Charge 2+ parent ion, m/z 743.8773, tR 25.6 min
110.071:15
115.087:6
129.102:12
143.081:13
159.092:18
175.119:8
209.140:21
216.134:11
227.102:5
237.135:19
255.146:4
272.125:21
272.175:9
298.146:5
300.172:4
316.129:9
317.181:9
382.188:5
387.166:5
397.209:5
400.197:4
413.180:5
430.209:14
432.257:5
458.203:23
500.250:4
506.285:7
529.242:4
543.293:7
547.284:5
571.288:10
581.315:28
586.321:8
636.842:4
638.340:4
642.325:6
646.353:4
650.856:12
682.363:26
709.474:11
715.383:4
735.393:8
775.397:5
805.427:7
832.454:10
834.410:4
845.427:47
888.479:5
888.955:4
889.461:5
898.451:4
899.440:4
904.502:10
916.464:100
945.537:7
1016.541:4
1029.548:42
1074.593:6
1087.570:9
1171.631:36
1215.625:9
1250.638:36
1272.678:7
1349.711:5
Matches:
#1 AAEWIAYTPTAHR: 99%
Elemental formula: C68H99N19O19
Matched intensity: 56%
Cleavages seen: 8 of 12
Residues whose order the peaks leave open: P9-H12
Annotated peaks:
110.071  Imm-H
115.087  a2
143.081  b2
159.092  Imm-W
175.119  y1
272.125  b3
272.175  int(WI-CO)
300.172  int(WI)
316.129  int(EW)
387.166  int(AEW)
430.209  a4
458.203  b4
500.250  int(AEWI)
543.293  a5
571.288  b5
581.315  y5
642.325  b6
682.363  y6
845.427  y7
898.451  y8-H2O
899.440  y8-NH3
916.464  y8
1029.548  y9
1215.625  y10
Apparently also in the isolation window: HVYAQIIDDTVGR (2+), giving b2 237.135, b3 400.197, y4 432.257, y5 547.284, y7 775.397, y8 888.479, y9 1016.541, y10 1087.570, y11 1250.638, y12 1349.711

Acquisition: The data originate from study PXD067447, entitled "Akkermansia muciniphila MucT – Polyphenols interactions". Sample: Akkermansia muciniphila ATCC BAA-835. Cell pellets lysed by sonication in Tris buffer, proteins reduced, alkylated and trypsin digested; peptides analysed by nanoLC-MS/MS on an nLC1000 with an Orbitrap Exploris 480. Recorded for this sample: strain: MucT (ATCC BAA-835); material: cells; medium: basal medium; treatment: vehicle control; time: 12 h. The proteins had been digested by trypsin. The instrument was Orbitrap Exploris 480, and the fragmentation method was HCD.